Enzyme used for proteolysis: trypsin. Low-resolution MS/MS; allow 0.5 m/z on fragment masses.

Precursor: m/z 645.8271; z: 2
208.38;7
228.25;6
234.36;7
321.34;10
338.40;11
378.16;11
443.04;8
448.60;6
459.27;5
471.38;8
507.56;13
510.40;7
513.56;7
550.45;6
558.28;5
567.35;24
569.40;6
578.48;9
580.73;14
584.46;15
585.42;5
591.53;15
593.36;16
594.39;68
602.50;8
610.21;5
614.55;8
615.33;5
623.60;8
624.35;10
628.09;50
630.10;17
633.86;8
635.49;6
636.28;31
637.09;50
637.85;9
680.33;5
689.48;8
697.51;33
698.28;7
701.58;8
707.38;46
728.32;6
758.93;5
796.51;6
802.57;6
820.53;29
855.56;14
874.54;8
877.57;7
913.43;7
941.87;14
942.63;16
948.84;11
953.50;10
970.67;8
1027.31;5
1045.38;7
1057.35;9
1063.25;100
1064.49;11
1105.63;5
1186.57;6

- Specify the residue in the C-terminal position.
  Residue: lysine (K).

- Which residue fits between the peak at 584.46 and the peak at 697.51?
  Measured gap 113.05 versus residue mass 113.08: a match to leucine or isoleucine (L/I).

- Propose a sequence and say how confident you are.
  NIDQLISEGSSK 90%

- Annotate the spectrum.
  1063.25 (y10+), 594.39 (y6+), 637.09 (prec-H2O++), 707.38 (y7+), 697.51 (b6+), 820.53 (y8+), 567.35 (b5-NH3+), 942.63 (a9+), 584.46 (b5+), 507.56 (y5+), 378.16 (y4+), 948.84 (y9+), 321.34 (y3+), 953.50 (b9-NH3+), 970.67 (b9+), 471.38 (b4+), 689.48 (y7-H2O+), 913.43 (b8+), 234.36 (y2+), 802.57 (y8-H2O+), 228.25 (b2+), 585.42 (b5+ M+1), 680.33 (b6-NH3+)

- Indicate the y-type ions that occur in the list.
  y2, y3, y4, y5, y6, y7, y8, y9 and y10.